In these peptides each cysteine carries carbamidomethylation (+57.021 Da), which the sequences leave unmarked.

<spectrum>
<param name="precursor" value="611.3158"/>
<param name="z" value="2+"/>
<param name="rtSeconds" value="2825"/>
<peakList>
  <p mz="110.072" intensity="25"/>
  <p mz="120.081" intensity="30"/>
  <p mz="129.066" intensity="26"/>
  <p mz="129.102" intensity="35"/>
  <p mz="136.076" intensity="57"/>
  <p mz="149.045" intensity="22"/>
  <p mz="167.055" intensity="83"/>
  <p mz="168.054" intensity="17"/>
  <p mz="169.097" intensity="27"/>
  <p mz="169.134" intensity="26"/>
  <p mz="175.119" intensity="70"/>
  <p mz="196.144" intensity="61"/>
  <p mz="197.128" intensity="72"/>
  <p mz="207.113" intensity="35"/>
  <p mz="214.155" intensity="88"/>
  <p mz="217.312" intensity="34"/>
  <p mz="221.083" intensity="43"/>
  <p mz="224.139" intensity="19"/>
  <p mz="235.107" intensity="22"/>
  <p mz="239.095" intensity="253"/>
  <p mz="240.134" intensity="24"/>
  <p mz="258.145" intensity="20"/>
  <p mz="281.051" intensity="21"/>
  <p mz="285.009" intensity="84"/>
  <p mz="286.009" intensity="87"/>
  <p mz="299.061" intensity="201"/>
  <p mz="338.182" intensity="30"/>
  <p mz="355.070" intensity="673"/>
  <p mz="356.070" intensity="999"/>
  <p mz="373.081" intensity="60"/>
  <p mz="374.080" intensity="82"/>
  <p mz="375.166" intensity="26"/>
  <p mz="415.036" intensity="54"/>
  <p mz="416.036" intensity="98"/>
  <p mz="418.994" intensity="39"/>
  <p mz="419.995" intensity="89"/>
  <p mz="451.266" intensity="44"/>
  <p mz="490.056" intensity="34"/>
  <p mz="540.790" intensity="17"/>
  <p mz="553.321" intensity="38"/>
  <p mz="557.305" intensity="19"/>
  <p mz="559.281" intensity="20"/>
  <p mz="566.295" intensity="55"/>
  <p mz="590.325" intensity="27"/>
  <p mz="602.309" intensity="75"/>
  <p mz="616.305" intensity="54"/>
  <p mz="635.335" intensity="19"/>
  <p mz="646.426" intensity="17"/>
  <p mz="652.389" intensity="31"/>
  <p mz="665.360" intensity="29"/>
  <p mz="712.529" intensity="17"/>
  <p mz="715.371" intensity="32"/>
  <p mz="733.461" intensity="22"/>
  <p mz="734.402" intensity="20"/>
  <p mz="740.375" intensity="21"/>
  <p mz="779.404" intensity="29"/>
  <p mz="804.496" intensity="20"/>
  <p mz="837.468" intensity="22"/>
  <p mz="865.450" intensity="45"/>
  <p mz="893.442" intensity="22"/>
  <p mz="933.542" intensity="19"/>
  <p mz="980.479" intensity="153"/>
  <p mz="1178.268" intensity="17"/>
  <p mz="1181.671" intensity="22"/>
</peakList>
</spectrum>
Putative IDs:
1) QISNNVDLYR, 90%
Modified residues: none | Molecular formula: C52H84N16O18 | Calculated mass: 1220.6149 Da | Intensity explained: 15% | Cleavages seen: 8 of 9 | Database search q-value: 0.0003 | Source protein: Multifunctional fusion protein (A0A0F7STK2)
Fragment matches: 175.119 y1+, 338.182 y2+, 451.266 y3+, 566.295 y4+, 665.360 y5+, 779.404 y6+, 893.442 y7+, 980.479 y8+, 224.139 b2-H2O+, 214.155 a2+, 602.309 parent-H2O++, 136.076 imm(Y)

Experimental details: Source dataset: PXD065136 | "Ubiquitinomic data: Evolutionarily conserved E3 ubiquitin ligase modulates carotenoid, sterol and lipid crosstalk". The sample is from Phaffia rhodozyma. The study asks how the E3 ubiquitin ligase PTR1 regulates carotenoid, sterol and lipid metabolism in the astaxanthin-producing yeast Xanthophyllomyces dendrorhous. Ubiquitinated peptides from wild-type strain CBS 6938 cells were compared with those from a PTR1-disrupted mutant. The protein sample was treated with trypsin for digestion. The instrument in this experiment was Q Exactive HF-X; ions were fragmented by HCD.